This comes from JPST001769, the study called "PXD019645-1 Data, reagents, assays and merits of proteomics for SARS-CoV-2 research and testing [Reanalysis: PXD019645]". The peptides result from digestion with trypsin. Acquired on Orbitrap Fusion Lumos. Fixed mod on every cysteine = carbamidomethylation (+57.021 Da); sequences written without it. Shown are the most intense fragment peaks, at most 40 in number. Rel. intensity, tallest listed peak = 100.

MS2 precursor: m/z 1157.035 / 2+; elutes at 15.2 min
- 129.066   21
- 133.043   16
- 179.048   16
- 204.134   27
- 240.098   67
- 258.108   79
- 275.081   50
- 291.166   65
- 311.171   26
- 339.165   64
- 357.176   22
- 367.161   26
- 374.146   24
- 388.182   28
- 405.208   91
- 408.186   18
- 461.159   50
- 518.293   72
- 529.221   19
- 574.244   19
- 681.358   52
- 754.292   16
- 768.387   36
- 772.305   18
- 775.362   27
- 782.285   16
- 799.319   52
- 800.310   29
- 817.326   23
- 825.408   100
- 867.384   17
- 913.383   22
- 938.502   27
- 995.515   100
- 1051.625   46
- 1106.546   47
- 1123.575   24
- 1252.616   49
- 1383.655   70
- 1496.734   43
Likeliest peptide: EQVCNWLMEQGLGSYLNSGK
ID confidence: confident
Mods: only the fixed ones | Formula: C99H153N27O33S2 | Residues the ladder does not order: E1-Q2, C4-W6, G19-K20
Fragment annotation:
825.408,y8
995.515,y10
405.208,y4
258.108,b2
518.293,y5
1383.655,y13
240.098,b2-H2O
291.166,y3
339.165,b3-H2O
799.319,b6-H2O
681.358,y6
461.159,int. CNW
275.081,int. CN
1252.616,y12
1106.546,y11-NH3
1496.734,y14
768.387,y7
800.310,b6-NH3
388.182,y4-NH3
938.502,y9
204.134,y2
1123.575,y11
817.326,b6
357.176,b3
913.383,b7-NH3
574.244,int. CNWL
133.043,imm(C(cam))